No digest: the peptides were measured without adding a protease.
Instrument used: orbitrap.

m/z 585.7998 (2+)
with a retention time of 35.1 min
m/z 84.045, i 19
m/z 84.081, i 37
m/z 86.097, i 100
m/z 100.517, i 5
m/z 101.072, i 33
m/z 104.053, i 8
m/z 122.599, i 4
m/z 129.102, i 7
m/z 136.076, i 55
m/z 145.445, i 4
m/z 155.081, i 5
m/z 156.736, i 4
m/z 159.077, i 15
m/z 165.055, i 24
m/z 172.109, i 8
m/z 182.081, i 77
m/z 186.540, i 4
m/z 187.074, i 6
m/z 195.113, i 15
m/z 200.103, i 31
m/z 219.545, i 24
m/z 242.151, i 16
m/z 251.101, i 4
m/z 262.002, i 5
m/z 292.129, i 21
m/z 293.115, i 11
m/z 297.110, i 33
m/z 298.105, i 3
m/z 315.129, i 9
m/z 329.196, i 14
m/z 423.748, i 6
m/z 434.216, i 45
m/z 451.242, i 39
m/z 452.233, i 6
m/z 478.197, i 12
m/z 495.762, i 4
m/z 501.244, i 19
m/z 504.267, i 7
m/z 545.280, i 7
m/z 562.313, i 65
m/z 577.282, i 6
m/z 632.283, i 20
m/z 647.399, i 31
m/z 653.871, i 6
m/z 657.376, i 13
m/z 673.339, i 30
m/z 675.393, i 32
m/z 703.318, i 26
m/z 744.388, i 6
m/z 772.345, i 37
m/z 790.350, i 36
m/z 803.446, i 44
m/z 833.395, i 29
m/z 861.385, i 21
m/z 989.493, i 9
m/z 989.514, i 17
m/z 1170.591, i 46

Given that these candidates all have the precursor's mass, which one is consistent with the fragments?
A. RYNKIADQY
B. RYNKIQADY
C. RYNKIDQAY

B; RYNKIQADY. Matched fragment ions of the b and y series: 5 for A, 7 for B and 5 for C.

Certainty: very strong, 99%
Peak assignments: Imm-L/I (86.097), y1 (182.081), b4 (562.313), Imm-Y (136.076), precursor (1170.591), b3 (434.216), b6 (803.446), Imm-K-NH3 (84.081), Imm-Q (101.072), y2 (297.110), b5 (675.393), a5 (647.399), QA internal (200.103), Imm-Q-NH3 (84.045), b8 (989.514), IQ internal (242.151), b5-H2O(2+) (329.196), b5-H2O (657.376), y4-H2O (478.197), QAD internal (315.129), QA-CO internal (172.109), b4-NH3 (545.280), precursor-NH3(2+) (577.282)